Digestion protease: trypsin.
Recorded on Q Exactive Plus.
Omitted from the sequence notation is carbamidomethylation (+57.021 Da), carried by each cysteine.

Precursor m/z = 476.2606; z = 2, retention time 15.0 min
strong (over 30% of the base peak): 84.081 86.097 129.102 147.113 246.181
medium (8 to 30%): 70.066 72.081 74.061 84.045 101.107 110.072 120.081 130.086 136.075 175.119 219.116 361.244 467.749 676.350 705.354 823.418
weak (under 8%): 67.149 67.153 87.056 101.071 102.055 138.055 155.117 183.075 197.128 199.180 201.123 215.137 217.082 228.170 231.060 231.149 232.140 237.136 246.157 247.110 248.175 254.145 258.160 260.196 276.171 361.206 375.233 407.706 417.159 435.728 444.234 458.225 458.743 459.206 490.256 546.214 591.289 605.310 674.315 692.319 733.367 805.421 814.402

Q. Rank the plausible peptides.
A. KFAEDTIK
Probability: 0.99
Not ruled out: none in contention

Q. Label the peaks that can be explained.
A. 147.113 (y1); 260.196 (y2); 361.244 (y3); 605.310 (y5); 676.350 (y6); 823.418 (y7); 276.171 (b2); 692.319 (b6); 129.102 (y1-H2O); 130.086 (y1-NH3); 258.160 (b2-H2O); 674.315 (b6-H2O); 101.107 (a1); 248.175 (a2); 467.749 (precursor-NH3^2+); 417.159 (int AEDT); 459.206 (int EDTI); 74.061 (imm T); 84.045 (imm E-H2O); 84.081 (imm K-NH3); 86.097 (imm L/I); 102.055 (imm E); 120.081 (imm F)

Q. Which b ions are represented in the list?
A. b2 and b6.

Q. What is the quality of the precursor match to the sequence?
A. The calculated value is m/z 476.2609, and the resulting error is -0.7 ppm.